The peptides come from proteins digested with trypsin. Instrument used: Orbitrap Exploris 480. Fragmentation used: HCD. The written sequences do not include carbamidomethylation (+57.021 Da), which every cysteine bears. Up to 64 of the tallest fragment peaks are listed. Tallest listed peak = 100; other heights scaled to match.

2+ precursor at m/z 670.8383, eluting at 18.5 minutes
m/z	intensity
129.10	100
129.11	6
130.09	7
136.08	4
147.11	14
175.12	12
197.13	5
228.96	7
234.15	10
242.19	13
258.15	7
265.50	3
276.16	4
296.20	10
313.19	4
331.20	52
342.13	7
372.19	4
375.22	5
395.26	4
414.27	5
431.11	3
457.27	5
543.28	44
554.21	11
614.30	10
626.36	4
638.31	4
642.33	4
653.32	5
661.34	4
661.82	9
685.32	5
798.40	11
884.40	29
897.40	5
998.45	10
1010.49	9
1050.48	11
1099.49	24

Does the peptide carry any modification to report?
The answer is no.

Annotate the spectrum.
147.11 -> y1; 234.15 -> y2; 331.20 -> y3; 543.28 -> y5; 884.40 -> y8; 998.45 -> y9; 1099.49 -> y10; 614.30 -> y11++; 242.19 -> b2; 457.27 -> b4; 798.40 -> b7; 1010.49 -> b9; 129.10 -> y1-H2O; 130.09 -> y1-NH3; 313.19 -> y3-H2O; 661.82 -> prec-H2O++; 342.13 -> int. PED; 554.21 -> int. PEDPD

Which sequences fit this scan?
IKTNPEDPDPSK [confident]

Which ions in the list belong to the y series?
y1, y2, y3, y5, y8, y9, y10 and y11.

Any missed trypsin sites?
Yes: after K2 (1 in all).

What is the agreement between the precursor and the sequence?
The calculated value is m/z 670.8383, and the resulting error is +0.1 ppm.